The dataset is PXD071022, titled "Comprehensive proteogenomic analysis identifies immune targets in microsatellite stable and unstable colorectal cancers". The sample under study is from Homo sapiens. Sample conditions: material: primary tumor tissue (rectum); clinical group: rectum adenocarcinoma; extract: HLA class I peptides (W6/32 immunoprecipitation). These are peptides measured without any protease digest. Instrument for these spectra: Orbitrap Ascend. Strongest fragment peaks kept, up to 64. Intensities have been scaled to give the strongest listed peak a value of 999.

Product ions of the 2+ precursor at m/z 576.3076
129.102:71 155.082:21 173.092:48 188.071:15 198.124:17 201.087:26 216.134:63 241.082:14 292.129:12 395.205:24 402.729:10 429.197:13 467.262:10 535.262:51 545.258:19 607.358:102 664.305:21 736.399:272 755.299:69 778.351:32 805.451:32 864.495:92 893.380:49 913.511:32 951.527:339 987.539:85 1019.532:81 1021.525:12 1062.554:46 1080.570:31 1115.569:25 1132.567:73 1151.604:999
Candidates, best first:
1. AESKEIVRGY 99%
Modified residues: none; Calculated mass: 1150.5982 Da; Mass error: +2.1 ppm; Protein: 14 kDa phosphohistidine phosphatase (PHPT1, Q9NRX4); Measured neutral mass: 1150.601 Da; Order not shown by the fragments: I6-V7, G9-Y10
Ions assigned: 173.092 a2 | 201.087 b2 | 395.205 y3 | 467.262 y8-H2O²⁺ | 545.258 b5 | 607.358 y5 | 736.399 y6 | 864.495 y7 | 913.511 b8 | 951.527 y8 | 1062.554 y9-H2O | 1080.570 y9 | 1151.604 p
Likely co-fragmented peptide: EEDNESRSW (2+, m/z 576.23): 292.129 y2 | 535.262 y4 | 664.305 y5 | 778.351 y6 | 893.380 y7